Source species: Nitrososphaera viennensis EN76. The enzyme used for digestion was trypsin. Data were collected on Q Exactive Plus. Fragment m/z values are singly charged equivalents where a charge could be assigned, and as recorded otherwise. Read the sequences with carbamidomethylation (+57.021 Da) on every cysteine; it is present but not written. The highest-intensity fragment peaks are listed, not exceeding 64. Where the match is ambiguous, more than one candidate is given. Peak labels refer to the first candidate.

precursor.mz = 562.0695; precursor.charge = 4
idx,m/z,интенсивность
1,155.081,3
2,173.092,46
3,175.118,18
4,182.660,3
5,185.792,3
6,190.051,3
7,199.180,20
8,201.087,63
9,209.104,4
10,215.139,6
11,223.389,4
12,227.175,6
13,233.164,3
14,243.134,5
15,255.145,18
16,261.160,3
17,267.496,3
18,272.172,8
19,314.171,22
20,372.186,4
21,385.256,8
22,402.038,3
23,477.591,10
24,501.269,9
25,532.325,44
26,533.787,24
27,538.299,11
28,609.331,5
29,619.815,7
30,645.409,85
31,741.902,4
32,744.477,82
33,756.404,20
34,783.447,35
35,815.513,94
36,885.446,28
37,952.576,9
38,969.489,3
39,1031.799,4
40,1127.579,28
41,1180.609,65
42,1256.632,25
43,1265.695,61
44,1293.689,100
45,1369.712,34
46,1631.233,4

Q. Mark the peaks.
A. 175.12 y1 +R | 272.17 y2 +P | 385.26 y3 +L | 532.33 y4 +F | 645.41 y5 +I | 744.48 y6 +V | 815.51 y7 +A | 952.58 y8 +H | 227.18 b2 +LL | 783.45 b6 | 533.79 b9^2+ +APD | 1180.61 b10 +N | 1293.69 b11 +L | 477.59 b12^3+ +H | 501.27 b13^3+ +A | 255.15 y2-17 | 199.18 a2 | 1265.70 a11 | 209.10 internal HA | 233.16 internal IF-28 | 261.16 internal IF

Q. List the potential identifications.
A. LLRREDAPDNLHAVIFLPR [99%]

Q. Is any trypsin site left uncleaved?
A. No cut occurred after R3 and R4, so the count is 2.

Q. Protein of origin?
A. Shikimate kinase (aroK, A0A060HGS3), residues 159 to 177.

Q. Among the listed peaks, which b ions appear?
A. b2, b6, b9, b10, b11, b12 and b13.

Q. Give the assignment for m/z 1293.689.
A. The peak at m/z 1293.689 comes from b11, that is, the first 11 residues (LLRREDAPDNL), charge 1+.